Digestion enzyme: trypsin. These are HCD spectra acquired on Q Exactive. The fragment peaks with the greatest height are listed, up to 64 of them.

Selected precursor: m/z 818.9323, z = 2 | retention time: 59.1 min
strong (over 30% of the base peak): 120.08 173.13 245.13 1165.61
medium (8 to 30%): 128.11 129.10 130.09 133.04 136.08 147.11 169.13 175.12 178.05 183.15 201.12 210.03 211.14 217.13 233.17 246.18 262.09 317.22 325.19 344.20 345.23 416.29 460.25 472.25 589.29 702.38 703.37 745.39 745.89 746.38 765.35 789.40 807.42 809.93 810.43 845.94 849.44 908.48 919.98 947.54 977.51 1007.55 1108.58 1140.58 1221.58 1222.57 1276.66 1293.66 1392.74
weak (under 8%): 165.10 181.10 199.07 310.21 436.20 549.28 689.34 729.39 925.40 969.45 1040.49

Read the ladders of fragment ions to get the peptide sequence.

The precursor, m/z 818.9323 with charge state 2+, has neutral mass 1635.850 Da.

The y series is read from the C-terminus and starts from water plus a proton (19.018):
y1 147.11: +128.09 = K
y2 246.18: +99.07 = V
y3 317.22: +71.04 = A
y4 416.29: +99.07 = V
y 807.42: +391.13 = a gap, not read here
y 908.48: +101.06 = T
y 1007.55: +99.07 = V
y 1108.58: +101.03 = T
y 1165.61: +57.03 = G
y 1293.66: +128.05 = Q
y 1392.74: +99.08 = V
From the last y ion to the whole peptide (MH+): 244.12 = maybe F + P, or L/I + M; order not shown

From the N-terminus, the b series, with one proton (1.007) as its origin:
b2 245.13: +244.12 = maybe F + P, or L/I + M; order not shown
b3 344.20: +99.07 = V
b4 472.25: +128.05 = Q
b 729.39: +257.14 = maybe E + K, or R + T; order not shown
b 977.51: +248.12 = maybe F + T; order not shown
b 1221.58: +244.07 = maybe D + E, or M(+15.99) + P; order not shown

Across the two ladders, b 977.51 to the complement of y 807.42: 147.07 = F

Partial sequence: {244.12}VQGTVTF{244.07}VAVK.

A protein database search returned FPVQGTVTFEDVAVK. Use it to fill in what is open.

FP weighs 244.121, for the gap of 244.12.
ED weighs 244.070, for the gap of 244.07.
Peptide mass: 1635.851 Da (calculated).

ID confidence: confident, 99%
Fragment ions:
immonium F	120.08
int. TV-28	173.13
y11	1165.61
b2	245.13
y14^2+ isotope	745.89
b11	1221.58
y1-18	129.10
int. TV	201.12
y12	1293.66
a2	217.13
y14^2+	745.39
y1	147.11
y8	908.48
y13	1392.74
b3	344.20
y12-17	1276.66
b9	977.51
p-17^2+	810.43
b4	472.25
y9	1007.55
y2	246.18
y3	317.22
int. PVQ	325.19
y4	416.29
y1-17	130.09
y10	1108.58
y7	807.42
p-18^2+	809.93
b7	729.39